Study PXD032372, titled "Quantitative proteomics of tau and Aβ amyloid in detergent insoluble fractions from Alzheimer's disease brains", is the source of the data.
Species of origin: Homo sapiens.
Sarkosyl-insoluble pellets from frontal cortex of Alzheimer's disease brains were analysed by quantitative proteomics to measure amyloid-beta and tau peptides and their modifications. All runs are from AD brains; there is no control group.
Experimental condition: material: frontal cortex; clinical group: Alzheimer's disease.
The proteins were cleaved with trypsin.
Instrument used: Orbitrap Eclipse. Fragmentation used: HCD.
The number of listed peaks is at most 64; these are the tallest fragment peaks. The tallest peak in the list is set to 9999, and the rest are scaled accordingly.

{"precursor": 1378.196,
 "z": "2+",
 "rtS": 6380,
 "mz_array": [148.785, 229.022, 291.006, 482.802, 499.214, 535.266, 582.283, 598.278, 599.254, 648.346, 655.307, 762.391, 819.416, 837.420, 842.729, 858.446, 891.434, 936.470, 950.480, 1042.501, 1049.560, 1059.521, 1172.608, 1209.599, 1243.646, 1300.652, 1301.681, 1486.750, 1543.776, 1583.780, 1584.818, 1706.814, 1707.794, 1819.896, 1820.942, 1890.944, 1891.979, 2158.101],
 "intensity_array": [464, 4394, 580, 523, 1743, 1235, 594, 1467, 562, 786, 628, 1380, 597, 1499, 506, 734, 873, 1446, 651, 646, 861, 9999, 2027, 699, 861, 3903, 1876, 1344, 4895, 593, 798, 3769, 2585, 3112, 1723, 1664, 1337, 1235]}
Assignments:
499.21,PSAGAD internal
535.27,y4
598.28,b7
648.35,y5
655.31,b8
762.39,y6
891.43,y7
936.47,b11
1042.50,y9-17
1049.56,b12
1059.52,y9
1172.61,y10
1243.65,y11
1300.65,y12
1486.75,y13
1543.78,y14
1583.78,b17
1706.81,y15
1819.90,y16
1890.94,y17
2158.10,y20
Putative peptide: VPSAGADGPLALYGWGALPAENISLC[+57.0215]R
How sure: very high, 99%
Modified residues: carbamidomethylation on C26 | Theoretical neutral mass: 2754.3799 Da | Explained intensity: 69% | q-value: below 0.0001 | Protein match: Protein bassoon (BSN, Q9UPA5) | Measured neutral mass: 2754.377 Da